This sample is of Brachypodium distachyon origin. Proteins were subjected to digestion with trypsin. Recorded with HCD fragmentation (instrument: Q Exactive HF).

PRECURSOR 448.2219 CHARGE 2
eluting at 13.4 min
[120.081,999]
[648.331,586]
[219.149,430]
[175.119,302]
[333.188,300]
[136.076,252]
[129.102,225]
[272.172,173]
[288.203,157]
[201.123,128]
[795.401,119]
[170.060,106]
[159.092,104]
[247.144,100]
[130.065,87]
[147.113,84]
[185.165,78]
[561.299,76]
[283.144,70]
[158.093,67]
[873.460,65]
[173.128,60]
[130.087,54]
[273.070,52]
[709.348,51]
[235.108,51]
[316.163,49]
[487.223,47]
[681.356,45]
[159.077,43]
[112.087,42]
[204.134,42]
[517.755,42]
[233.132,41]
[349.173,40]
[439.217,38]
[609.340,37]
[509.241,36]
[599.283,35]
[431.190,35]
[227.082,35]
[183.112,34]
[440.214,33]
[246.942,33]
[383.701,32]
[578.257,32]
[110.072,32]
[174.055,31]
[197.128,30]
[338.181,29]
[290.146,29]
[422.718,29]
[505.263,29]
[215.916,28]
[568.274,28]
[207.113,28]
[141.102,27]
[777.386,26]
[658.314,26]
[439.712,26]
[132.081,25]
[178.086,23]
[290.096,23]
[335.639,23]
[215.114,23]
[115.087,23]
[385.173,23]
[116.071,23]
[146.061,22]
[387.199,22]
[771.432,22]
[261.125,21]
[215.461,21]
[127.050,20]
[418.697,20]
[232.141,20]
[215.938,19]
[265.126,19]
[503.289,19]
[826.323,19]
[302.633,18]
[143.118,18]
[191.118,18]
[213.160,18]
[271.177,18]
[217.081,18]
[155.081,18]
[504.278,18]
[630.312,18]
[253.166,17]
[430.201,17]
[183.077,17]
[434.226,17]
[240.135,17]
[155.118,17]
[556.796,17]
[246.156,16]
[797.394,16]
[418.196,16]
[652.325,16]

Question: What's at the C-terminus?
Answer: The residue is lysine (K).

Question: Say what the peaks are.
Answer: y1 +K at 147.113 | y2 +G at 204.134 | y4 +TE at 434.226 | y5 +A at 505.263 | y6 +F at 652.325 | y7 +G at 709.348 | y1-H2O at 129.102 | y1-NH3 at 130.087 | prec-H2O²⁺ at 439.217 | prec-NH3²⁺ at 439.712 | imm. F at 120.081 | imm. W at 159.092

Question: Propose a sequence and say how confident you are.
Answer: WGFATEGK
Conf.: 90%
Other possibilities: M(ox)LTFDPR (confidence 5%)

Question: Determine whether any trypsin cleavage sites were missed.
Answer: Missed cleavages: none.

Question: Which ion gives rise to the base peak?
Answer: What appears at m/z 120.081 is imm. F, namely the immonium ion of phenylalanine.

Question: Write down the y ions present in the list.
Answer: y1, y2, y4, y5, y6 and y7.

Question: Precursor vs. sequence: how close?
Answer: The m/z calculates to 448.2191, so the error is +6.3 ppm.